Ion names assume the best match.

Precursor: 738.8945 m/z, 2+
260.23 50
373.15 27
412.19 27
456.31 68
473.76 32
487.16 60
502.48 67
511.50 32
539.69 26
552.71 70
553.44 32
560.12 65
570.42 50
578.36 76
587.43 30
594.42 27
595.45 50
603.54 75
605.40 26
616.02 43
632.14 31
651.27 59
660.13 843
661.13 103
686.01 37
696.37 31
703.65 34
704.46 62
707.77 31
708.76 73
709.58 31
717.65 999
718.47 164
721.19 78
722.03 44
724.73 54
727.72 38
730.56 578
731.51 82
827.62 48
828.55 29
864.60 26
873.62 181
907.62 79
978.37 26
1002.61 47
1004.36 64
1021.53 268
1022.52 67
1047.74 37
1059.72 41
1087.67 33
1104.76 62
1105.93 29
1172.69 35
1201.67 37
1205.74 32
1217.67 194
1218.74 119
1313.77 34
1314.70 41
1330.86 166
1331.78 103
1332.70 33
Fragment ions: {"260.23": "y(2)", "373.15": "b(3)", "412.19": "b(4)-H2O", "456.31": "y(4)", "570.42": "y(5)", "603.54": "y(11)^2", "660.13": "y(12)^2", "827.62": "y(7)", "828.55": "y(7) M+1", "907.62": "b(8)", "1021.53": "b(9)", "1022.52": "b(9) M+1", "1047.74": "y(9)", "1087.67": "y(10)-NH3", "1104.76": "y(10)", "1105.93": "y(10) M+1", "1205.74": "y(11)", "1217.67": "b(11)", "1218.74": "b(11) M+1", "1313.77": "b(12)-NH3", "1330.86": "b(12)", "1331.78": "b(12) M+1"}
Suggested sequence: [+43.0058]-DLTGGYTRNPVLK, 0.90
Modifications: carbamylation on the N-terminus | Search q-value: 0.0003 | Organism: Bacillus subtilis | Neutral mass: 1475.774 Da

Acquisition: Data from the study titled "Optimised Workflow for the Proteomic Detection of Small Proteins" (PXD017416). Species: Bacillus subtilis subsp. subtilis str. 168. Recorded for this sample: strain: 168 trp+; material: cells; extract: Lys-C digest; method: LTQ Orbitrap Elite, CID. The fragments were produced by CID. The fragment scans are low resolution (about ±0.5 m/z).